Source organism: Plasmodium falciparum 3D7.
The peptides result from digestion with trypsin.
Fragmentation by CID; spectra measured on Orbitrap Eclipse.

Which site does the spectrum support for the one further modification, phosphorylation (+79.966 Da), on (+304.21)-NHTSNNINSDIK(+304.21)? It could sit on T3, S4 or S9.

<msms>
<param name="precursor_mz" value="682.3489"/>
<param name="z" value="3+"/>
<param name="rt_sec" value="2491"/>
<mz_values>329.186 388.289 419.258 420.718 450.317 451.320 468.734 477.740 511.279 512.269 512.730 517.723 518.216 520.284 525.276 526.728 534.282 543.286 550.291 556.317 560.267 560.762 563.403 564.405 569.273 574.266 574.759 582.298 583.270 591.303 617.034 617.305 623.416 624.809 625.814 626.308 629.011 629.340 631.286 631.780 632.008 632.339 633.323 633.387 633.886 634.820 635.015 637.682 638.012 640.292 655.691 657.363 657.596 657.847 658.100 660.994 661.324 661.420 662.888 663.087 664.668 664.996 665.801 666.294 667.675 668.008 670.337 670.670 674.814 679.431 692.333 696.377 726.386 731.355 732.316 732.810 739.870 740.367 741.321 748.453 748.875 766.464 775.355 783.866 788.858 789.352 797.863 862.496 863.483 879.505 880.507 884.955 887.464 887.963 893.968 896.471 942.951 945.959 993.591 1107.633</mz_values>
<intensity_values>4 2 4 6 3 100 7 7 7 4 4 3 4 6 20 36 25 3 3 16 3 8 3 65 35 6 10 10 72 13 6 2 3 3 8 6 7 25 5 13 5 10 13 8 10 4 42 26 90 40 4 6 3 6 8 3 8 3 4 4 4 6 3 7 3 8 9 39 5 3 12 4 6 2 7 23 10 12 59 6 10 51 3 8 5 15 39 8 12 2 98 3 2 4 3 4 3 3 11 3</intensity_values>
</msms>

The signal assigned to b3^2 at 329.186 and b3 at 657.363 is compatible with S4 and not with T3. S4 fits b7^2 at 583.270, y4 at 766.464 and y5 at 880.507; the alternative, S9, fails to. Modification site S4, peptide (+304.21)-NHTS(+79.97)NNINSDIK(+304.21).

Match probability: 98%
Peak annotations: {"329.186": "b3^2", "419.258": "b1", "420.718": "b5-H3PO4^2", "451.320": "y1", "477.740": "b6-H3PO4^2", "517.723": "b6-H2O^2", "518.216": "b6-NH3^2", "526.728": "b6^2", "534.282": "b7-H3PO4^2", "556.317": "b2", "564.405": "y2", "574.266": "b7-H2O^2", "574.759": "b7-NH3^2", "583.270": "b7^2", "591.303": "b8-H3PO4^2", "631.286": "b8-H2O^2", "631.780": "b8-NH3^2", "634.820": "b9-H3PO4^2", "640.292": "b8^2", "657.363": "b3", "661.420": "y3-H2O", "679.431": "y3", "692.333": "b10-H3PO4^2", "696.377": "y10-H3PO4^2", "726.386": "b4-H3PO4", "732.316": "b10-H2O^2", "732.810": "b10-NH3^2", "741.321": "b10^2", "748.453": "y4-H2O", "748.875": "b11-H3PO4^2", "766.464": "y4", "788.858": "b11-H2O^2", "789.352": "b11-NH3^2", "797.863": "b11^2", "862.496": "y5-H2O", "863.483": "y5-NH3", "880.507": "y5", "993.591": "y6", "1107.633": "y7"}